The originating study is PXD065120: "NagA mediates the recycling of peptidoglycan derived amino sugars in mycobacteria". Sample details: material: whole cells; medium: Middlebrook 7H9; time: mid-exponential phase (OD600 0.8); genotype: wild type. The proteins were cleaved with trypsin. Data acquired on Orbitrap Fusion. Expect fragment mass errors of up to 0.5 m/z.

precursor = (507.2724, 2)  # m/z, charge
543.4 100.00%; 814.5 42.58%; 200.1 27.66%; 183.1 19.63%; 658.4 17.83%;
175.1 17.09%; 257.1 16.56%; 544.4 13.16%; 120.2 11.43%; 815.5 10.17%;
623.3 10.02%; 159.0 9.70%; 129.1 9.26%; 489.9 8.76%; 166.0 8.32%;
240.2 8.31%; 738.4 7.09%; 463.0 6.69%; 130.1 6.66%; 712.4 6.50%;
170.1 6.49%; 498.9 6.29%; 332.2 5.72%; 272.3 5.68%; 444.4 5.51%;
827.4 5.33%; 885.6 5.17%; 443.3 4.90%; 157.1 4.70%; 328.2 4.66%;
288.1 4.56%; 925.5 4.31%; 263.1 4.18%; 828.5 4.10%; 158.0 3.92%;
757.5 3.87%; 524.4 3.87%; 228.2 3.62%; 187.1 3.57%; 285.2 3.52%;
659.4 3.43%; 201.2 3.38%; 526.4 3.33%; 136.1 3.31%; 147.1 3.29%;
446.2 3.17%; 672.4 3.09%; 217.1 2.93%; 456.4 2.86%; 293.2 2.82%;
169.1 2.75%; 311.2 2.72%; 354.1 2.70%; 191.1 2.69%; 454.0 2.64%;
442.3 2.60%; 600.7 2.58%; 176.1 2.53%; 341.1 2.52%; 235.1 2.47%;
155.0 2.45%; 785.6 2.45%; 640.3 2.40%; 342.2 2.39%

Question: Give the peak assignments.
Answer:
| m/z | ion |
|---|---|
| 175.1 | y1+ |
| 288.1 | y2+ |
| 446.2 | y4+ |
| 543.4 | y5+ |
| 658.4 | y6+ |
| 757.5 | y7+ |
| 814.5 | y8+ |
| 200.1 | b2+ |
| 257.1 | b3+ |
| 157.1 | y1-H2O+ |
| 526.4 | y5-NH3+ |
| 925.5 | y9-NH3+ |
| 183.1 | b2-NH3+ |
| 240.2 | b3-NH3+ |
| 328.2 | a4+ |
| 443.3 | a5+ |
| 544.4 | y5+ 13C |
| 659.4 | y6+ 13C |
| 815.5 | y8+ 13C |

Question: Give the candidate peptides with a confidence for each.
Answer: AQGVDPSAIR (99%)

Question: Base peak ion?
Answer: For m/z 543.4, the assignment is y5+: the last 5 residues (PSAIR), charge 1+.

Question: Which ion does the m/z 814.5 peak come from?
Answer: m/z 814.5 is y8+: the last 8 residues (GVDPSAIR), charge 1+.